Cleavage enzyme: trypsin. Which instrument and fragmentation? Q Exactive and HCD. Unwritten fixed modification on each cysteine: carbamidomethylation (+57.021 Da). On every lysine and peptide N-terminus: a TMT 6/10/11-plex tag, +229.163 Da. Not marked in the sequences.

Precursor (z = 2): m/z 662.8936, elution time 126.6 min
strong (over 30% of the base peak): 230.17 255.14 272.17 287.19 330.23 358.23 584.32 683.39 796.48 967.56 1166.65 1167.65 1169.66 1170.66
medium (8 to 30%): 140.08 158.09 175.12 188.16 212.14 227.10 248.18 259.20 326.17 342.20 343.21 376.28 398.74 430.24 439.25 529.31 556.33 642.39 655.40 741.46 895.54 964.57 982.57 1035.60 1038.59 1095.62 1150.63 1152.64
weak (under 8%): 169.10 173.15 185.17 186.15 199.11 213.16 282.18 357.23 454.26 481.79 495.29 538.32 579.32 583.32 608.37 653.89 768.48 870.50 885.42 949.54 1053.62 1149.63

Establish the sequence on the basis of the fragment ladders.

The precursor ion at m/z 662.8936 carries charge 2+, so its neutral mass is 1323.773 Da.

y ladder, starting at 19.018 for water plus a proton, read from the C-terminus:
y1 175.12: +156.10 = R
y2 272.17: +97.05 = P
y3 343.21: +71.04 = A
y4 430.24: +87.03 = S
y5 529.31: +99.07 = V
y6 642.39: +113.08 = L/I
y7 741.46: +99.07 = V
y8 870.50: +129.04 = E
y9 967.56: +97.06 = P
y10 1038.59: +71.03 = A
From the final y ion to the full peptide (MH+): 286.19 = G with the terminal +229.16

b fragments, read from the N-terminus, starting with one proton (1.007):
b1 287.19: +286.18 = G with the terminal +229.16
b2 358.23: +71.04 = A
b4 584.32: +226.09 = a gap (could be E + P, in either order)
b5 683.39: +99.07 = V
b6 796.48: +113.09 = L/I
b7 895.54: +99.06 = V
b8 982.57: +87.03 = S
b9 1053.62: +71.05 = A
Delta mass, final b ion to full peptide (MH+ minus water): 253.15 = a gap (could be P + R, in either order)

The peptide comes out as GAPEVLVSAPR, calculated mass 1323.771 Da. These steps cannot tell L from I.

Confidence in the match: near certain, 99%
Matched peaks:
- b5, 683.39
- y2-NH3, 255.14
- intact tag, 230.17
- b2, 358.23
- y9, 967.56
- b6, 796.48
- a2, 330.23
- b4, 584.32
- b1, 287.19
- y2, 272.17
- y7, 741.46
- b7, 895.54
- internal PEVL, 439.25
- internal PE, 227.10
- y1, 175.12
- b8, 982.57
- internal PEV, 326.17
- a4, 556.33
- y4, 430.24
- y6, 642.39
- a1, 259.20
- a5, 655.40
- y3, 343.21
- b8-H2O, 964.57
- y10, 1038.59
- y1-NH3, 158.09
- y5, 529.31
- b9-H2O, 1035.60
- internal EVL, 342.20
- parent-H2O²⁺, 653.89
- internal PEVLV, 538.32
- b9, 1053.62
- internal PE-CO, 199.11
- y9-H2O, 949.54
- y8, 870.50
- a6, 768.48
- internal VL-CO, 185.17
- internal VL, 213.16
- internal AP, 169.10